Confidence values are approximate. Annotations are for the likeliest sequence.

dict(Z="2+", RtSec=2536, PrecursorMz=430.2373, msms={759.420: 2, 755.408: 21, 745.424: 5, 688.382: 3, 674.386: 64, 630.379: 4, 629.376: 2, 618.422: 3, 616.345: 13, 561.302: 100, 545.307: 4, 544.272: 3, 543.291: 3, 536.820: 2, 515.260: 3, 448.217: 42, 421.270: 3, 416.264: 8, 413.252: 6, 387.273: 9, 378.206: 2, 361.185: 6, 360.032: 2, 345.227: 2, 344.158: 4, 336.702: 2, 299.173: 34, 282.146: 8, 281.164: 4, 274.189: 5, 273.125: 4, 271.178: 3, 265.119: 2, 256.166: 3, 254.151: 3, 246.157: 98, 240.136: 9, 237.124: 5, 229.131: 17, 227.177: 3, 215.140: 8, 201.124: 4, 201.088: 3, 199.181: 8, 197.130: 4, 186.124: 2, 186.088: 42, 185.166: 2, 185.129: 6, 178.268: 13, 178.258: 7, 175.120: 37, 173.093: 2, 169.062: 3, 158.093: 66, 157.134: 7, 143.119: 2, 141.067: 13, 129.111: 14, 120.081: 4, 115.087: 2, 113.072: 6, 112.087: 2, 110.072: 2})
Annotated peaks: 175.120 is y1 +R | 246.157 is y2 +A | 361.185 is y3 +D | 448.217 is y4 +S | 561.302 is y5 +I | 674.386 is y6 +I | 745.424 is y7 +A | 186.088 is b2 +NA | 299.173 is b3 +I | 229.131 is y2-NH3 | 344.158 is y3-NH3 | 543.291 is y5-H2O | 544.272 is y5-NH3 | 169.062 is b2-NH3 | 281.164 is b3-H2O | 282.146 is b3-NH3 | 158.093 is a2 | 271.178 is a3 | 157.134 is AI-CO internal | 185.129 is AI internal | 199.181 is II-CO internal | 201.124 is IS internal | 227.177 is II internal | 112.087 is imm(R-NH3)
Peptide candidates:
#1 NAIISDAR (prob. 0.99)
Mods: none; Precursor mass error: +4.8 ppm; Explained intensity: 73%; Cleavages seen: 7 of 7; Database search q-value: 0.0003; From protein: Endolytic murein transglycosylase (mltG, Q2KA87); Measured neutral mass: 858.460 Da

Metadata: The sample was taken from Rhizobium etli CFN 42. The sample: strain: CFN42; material: bacteroids from root nodules; setting: symbiosis with Phaseolus vulgaris; time: 18 days post-inoculation. Peptides were produced with trypsin as the protease. Instrument = LTQ; fragmentation = HCD.